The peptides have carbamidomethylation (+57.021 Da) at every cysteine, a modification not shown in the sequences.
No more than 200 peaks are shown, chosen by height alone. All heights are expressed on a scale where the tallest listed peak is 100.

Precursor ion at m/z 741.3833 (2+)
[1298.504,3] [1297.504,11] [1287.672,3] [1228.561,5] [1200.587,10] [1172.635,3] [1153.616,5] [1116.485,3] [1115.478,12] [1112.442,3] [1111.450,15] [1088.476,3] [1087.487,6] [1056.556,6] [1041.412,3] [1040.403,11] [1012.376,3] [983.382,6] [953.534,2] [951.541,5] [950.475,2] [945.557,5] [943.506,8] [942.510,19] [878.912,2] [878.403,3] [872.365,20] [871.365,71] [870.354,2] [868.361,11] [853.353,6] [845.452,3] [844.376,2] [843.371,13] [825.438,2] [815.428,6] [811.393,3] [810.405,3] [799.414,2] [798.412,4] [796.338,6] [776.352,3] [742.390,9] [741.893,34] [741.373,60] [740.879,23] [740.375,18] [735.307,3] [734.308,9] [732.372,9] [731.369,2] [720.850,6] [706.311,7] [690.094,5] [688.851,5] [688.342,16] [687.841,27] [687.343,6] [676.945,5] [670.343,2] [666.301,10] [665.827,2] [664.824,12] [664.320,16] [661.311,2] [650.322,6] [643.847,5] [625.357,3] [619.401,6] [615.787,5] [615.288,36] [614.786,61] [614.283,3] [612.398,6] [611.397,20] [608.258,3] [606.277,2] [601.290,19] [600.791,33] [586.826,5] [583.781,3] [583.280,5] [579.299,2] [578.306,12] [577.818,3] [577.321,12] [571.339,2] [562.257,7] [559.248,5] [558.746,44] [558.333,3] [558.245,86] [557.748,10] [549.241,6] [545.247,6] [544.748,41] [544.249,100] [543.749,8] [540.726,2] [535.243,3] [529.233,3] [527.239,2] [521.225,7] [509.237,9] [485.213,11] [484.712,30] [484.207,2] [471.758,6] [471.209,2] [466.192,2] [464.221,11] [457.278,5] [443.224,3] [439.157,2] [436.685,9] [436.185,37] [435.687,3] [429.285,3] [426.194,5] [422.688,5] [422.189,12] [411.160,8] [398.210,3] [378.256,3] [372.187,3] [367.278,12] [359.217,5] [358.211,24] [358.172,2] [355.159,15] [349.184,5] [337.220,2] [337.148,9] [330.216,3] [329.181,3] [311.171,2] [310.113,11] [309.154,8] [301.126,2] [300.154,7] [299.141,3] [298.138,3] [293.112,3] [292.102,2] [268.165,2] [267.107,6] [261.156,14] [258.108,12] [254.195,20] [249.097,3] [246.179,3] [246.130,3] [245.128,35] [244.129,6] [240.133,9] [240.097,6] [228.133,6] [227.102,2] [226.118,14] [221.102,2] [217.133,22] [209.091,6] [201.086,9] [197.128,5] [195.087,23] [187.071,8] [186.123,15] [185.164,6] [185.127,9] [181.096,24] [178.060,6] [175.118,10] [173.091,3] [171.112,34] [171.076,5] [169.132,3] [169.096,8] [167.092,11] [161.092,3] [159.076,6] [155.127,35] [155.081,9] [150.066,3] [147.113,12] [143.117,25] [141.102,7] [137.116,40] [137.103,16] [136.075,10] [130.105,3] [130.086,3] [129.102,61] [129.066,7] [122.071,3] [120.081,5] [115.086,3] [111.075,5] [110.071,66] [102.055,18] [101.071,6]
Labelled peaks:
mz,ion
155.127,y1
254.195,y2
367.278,y3
611.397,y5
586.826,y9²⁺
1287.672,y10
195.087,b2
310.113,b3
439.157,b4
734.308,b6
871.365,b7
436.185,b7²⁺
484.712,b8²⁺
1115.478,b9
558.245,b9²⁺
1228.561,b10
614.786,b10²⁺
664.320,b11²⁺
137.116,y1-H2O
292.102,b3-H2O
853.353,b7-H2O
549.241,b9-H2O²⁺
606.277,b10-NH3²⁺
167.092,a2
411.160,a4
706.311,a6
843.371,a7
1087.487,a9
732.372,precursor-H2O²⁺
358.211,internal PFL
457.278,internal PFLV
562.257,internal ER[Label:13C(6)15N(4)]EH
102.055,E immonium
110.071,H immonium
120.081,F immonium
111.075,H immonium isotope
359.217,internal PFL isotope
436.685,b7²⁺ isotope
485.213,b8²⁺ isotope
558.746,b9²⁺ isotope
559.248,b9²⁺ 2nd isotope
612.398,y5 isotope
615.288,b10²⁺ isotope
615.787,b10²⁺ 2nd isotope
664.824,b11²⁺ isotope
735.307,b6 isotope
844.376,a7 isotope
872.365,b7 isotope
1116.485,b9 isotope
Best candidate: GHDER[Label:13C(6)15N(4)]EHPFLVK[Label:13C(6)15N(2)]
Reliability: high
Alternative assignments: none
Mods: a heavy SILAC label on R5 and a heavy SILAC label on K12 | Chemical formula: C53[13C]12H98N14[15N]6O19 | Calculated monoisotopic mass: 1480.7542 Da | Share of listed intensity explained: 39% | Bond coverage: 9 of 11 | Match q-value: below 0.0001 | Source protein: DNA-dependent protein kinase catalytic subunit (PRKDC, P78527) | Protein's organism: Homo sapiens

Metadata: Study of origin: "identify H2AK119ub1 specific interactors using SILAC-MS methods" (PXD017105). The biological source of the sample is Homo sapiens. Conditions of this sample: strain: HEK293T; material: nuclear extract pull-down; extract: mononucleosome pull-down, in-gel digest; bait: H2AK119ub1 mononucleosome and unmodified H2A mononucleosome mixed. For digestion, trypsin was used. Setup: Q Exactive, HCD.